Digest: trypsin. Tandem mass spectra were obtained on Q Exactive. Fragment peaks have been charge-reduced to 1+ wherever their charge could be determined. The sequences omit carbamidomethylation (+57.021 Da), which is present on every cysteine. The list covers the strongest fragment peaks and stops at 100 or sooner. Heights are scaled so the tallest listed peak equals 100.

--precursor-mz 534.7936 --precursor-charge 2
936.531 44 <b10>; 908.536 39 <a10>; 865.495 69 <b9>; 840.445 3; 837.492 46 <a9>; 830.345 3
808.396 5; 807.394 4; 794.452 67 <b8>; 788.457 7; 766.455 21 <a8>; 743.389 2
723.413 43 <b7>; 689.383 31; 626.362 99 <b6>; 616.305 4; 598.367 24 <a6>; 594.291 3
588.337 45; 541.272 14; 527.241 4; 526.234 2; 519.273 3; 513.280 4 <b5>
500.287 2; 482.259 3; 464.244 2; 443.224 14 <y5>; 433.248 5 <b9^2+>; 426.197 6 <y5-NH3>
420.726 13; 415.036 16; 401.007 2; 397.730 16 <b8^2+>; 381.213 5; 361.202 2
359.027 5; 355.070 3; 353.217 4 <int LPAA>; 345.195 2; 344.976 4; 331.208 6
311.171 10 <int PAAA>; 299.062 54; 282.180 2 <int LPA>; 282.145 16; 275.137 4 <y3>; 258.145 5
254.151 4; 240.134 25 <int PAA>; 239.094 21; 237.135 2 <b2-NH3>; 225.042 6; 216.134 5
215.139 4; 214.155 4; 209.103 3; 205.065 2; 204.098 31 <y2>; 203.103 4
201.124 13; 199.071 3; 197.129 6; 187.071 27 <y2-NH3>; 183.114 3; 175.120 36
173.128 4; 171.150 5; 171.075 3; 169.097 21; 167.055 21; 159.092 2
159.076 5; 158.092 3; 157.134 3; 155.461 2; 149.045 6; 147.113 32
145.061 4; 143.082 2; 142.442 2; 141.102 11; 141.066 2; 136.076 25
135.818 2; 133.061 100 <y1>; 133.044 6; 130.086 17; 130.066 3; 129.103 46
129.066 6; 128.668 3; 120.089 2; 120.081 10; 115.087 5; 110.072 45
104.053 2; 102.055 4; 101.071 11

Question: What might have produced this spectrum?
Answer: {"RPASTLPAAAN": "99%"}